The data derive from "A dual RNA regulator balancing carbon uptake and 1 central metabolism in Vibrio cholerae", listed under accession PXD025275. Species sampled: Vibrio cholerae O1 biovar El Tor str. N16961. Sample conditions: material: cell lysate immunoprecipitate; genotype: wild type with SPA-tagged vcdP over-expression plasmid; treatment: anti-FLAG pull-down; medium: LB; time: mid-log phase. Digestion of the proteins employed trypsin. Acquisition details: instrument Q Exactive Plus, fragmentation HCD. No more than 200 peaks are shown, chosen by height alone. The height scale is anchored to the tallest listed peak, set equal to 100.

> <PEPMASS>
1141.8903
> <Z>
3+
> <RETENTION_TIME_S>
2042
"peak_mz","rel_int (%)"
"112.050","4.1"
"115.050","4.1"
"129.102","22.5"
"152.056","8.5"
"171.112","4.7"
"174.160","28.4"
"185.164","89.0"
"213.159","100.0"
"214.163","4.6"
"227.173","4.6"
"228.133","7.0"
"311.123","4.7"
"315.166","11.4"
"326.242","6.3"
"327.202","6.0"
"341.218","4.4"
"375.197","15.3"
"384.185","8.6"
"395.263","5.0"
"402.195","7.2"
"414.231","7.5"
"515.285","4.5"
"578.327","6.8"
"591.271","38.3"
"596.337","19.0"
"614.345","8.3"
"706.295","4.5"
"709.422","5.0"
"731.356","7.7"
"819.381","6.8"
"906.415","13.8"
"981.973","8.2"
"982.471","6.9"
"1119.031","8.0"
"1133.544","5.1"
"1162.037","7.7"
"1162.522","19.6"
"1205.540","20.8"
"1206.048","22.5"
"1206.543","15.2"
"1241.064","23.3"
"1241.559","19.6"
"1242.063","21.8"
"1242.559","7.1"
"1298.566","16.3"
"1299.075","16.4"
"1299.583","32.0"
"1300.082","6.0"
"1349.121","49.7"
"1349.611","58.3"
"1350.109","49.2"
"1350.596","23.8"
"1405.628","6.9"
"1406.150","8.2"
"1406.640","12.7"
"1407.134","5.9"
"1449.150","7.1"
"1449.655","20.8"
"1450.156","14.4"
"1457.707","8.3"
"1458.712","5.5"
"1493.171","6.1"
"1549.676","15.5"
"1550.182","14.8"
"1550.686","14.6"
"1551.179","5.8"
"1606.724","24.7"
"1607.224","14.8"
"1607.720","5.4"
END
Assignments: y4 375.197, y6 591.271, y7 706.295, y8 819.381, y9 906.415, y11 1133.544, y14 1457.707, y18^2 981.973, y22^2 1162.037, y23^2 1205.540, y24^2 1241.064, y25^2 1298.566, y26^2 1349.121, y27^2 1405.628, y28^2 1449.150, y31^2 1549.676, b2 213.159, b3 326.242, b7 614.345, y1-H2O 129.102, b7-H2O 596.337, b8-H2O 709.422, a2 185.164, internal GG 115.050, internal LG 171.112, internal IL 227.173, internal QV 228.133, internal NIS 315.166, internal VNI 327.202, internal ILGG 341.218, internal VNIS 414.231, b2 13C 214.163, y18^2 13C 982.471, y23^2 13C 1206.048, y23^2 13C2 1206.543, y24^2 13C 1241.559, y24^2 13C2 1242.063, y24^2 13C3 1242.559, y25^2 13C 1299.075, y25^2 13C2 1299.583, y25^2 13C3 1300.082, y26^2 13C 1349.611, y26^2 13C2 1350.109, y28^2 13C 1449.655, y28^2 13C2 1450.156, y14 13C 1458.712, y31^2 13C 1550.182, y31^2 13C2 1550.686, y31^2 13C3 1551.179
Rank 1: VILGGSSITDASSSADEYGRPQVNISLDSEGGNK
Estimated confidence: 99%
Runners-up: none close
Elemental formula: C142H231N41O57
Theoretical neutral mass: 3422.6437 Da
Share of listed intensity explained: 80%
Bonds covered: 17 of 33
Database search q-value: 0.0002
Source protein: Protein translocase subunit SecD (secD, Q9KTY7)
Taxon: Vibrio cholerae
Precursor neutral mass: 3422.649 Da
Order not fixed by the main ion series: V1-I2, G4-S6, S13-D16, E17-R20, P21-V23, N24-I25, S29-E30, G31-K34